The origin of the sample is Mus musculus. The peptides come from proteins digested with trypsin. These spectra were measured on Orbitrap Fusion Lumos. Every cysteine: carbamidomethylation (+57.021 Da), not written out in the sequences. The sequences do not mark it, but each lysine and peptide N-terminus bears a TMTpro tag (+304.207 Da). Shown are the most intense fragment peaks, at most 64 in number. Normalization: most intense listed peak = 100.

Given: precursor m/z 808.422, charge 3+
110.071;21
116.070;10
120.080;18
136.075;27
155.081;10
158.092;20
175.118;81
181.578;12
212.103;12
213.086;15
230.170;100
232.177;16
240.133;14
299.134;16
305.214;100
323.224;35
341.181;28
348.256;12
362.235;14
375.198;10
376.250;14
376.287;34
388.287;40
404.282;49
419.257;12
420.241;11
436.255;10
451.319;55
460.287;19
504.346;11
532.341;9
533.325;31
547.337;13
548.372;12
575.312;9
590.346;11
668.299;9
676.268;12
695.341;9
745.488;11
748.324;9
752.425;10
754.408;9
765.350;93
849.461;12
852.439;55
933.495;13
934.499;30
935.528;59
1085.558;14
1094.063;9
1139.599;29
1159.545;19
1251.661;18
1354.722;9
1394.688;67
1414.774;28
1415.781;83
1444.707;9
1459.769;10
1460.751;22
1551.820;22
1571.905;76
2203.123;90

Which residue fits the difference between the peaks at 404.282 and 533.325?
Peak-to-peak difference 129.043; matches glutamate (E), residue mass 129.043.

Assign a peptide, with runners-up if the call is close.
VEGFDM[Oxidation]VQKPSNYER [secure]

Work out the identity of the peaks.
120.080 is immonium F; 136.075 is immonium Y; 158.092 is y1-NH3; 175.118 is y1; 299.134 is int. PSN; 305.214 is whole tag; 376.287 is a1; 404.282 is b1; 533.325 is b2; 590.346 is b3; 668.299 is y5; 748.324 is y6-NH3; 765.350 is y6; 852.439 is b5

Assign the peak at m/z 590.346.
m/z 590.346 is labelled b3, which refers to the first 3 residues (VEG), charge 1+.